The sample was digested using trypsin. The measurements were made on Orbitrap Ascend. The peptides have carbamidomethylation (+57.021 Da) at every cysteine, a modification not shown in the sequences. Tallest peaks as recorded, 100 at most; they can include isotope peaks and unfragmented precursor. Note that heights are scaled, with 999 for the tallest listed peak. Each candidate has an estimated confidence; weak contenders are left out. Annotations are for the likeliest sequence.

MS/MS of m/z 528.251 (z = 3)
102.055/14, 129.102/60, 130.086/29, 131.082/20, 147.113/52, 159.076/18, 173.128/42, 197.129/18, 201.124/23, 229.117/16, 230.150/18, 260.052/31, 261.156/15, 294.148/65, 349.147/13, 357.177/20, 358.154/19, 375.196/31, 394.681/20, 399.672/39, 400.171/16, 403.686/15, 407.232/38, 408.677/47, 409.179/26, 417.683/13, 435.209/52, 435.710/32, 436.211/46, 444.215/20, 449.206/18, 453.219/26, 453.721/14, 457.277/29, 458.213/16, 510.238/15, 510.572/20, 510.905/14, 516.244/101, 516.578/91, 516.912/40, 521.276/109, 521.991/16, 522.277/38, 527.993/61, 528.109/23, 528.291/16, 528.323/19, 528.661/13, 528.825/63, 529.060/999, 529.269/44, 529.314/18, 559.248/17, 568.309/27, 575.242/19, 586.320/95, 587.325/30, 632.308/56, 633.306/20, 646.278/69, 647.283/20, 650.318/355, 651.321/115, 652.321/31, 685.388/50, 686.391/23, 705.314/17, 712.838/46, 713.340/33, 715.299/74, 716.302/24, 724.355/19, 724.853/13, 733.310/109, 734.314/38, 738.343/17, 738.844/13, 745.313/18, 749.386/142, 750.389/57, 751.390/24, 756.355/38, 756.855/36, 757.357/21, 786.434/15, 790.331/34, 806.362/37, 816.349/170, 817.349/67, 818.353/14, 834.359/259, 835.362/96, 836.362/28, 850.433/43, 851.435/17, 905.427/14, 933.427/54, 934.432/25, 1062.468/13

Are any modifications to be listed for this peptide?
Yes, it carries oxidation on M13.

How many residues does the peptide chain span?
The peptide has 14 residues.

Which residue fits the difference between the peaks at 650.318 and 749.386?
Spacing 99.068 -> valine (V), residue mass 99.068.

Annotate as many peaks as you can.
m/z 147.113: y1 +K
m/z 294.148: y2 +M(+15.99)
m/z 407.232: y3 +L
m/z 521.276: y4 +N
m/z 650.318: y5 +E
m/z 749.386: y6 +V
m/z 375.196: y6 2+
m/z 850.433: y7 +T
m/z 712.838: y12 2+
m/z 756.355: y13 2+ +S
m/z 159.076: b2 +AS
m/z 444.215: b4 +ER
m/z 559.248: b5 +D
m/z 646.278: b6 +S
m/z 733.310: b7 +S
m/z 834.359: b8 +T
m/z 417.683: b8 2+
m/z 933.427: b9 +V
m/z 1062.468: b10 +E
m/z 129.102: y1-H2O
m/z 130.086: y1-NH3
m/z 230.150: y2-CH4SO
m/z 457.277: y4-CH4SO
m/z 586.320: y5-CH4SO
m/z 632.308: y5-H2O
m/z 685.388: y6-CH4SO
m/z 786.434: y7-CH4SO
m/z 724.355: y13-CH4SO 2+
m/z 715.299: b7-H2O
m/z 358.154: b7-H2O 2+
m/z 816.349: b8-H2O
m/z 408.677: b8-H2O 2+
m/z 458.213: b9-H2O 2+
m/z 131.082: a2
m/z 705.314: a7
m/z 806.362: a8
m/z 905.427: a9
m/z 173.128: internal-TV-CO
m/z 201.124: internal-TV
m/z 229.117: internal-VE
m/z 357.177: internal-ENL
m/z 102.055: imm. E
m/z 409.179: b8-H2O 2+ 13C
m/z 522.277: y4 13C
m/z 587.325: y5-CH4SO 13C
m/z 633.306: y5-H2O 13C
m/z 647.283: b6 13C
m/z 651.321: y5 13C
m/z 652.321: y5 13C2
m/z 686.391: y6-CH4SO 13C
m/z 713.340: y12 2+ 13C
m/z 716.302: b7-H2O 13C
m/z 724.853: y13-CH4SO 2+ 13C
m/z 734.314: b7 13C
m/z 750.389: y6 13C
m/z 751.390: y6 13C2
m/z 756.855: y13 2+ 13C
m/z 757.357: y13 2+ 13C2
m/z 817.349: b8-H2O 13C
m/z 818.353: b8-H2O 13C2
m/z 835.362: b8 13C
m/z 836.362: b8 13C2
m/z 851.435: y7 13C
m/z 934.432: b9 13C

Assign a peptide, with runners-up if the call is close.
ASERDSSTVENLM(+15.99)K (99%)

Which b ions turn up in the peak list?
b2, b4, b5, b6, b7, b8, b9 and b10.

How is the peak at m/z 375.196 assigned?
m/z 375.196 is labelled y6 2+, which refers to the last 6 residues (VENLMK), charge 2+.

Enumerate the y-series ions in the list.
y1, y2, y3, y4, y5, y6, y7, y12 and y13.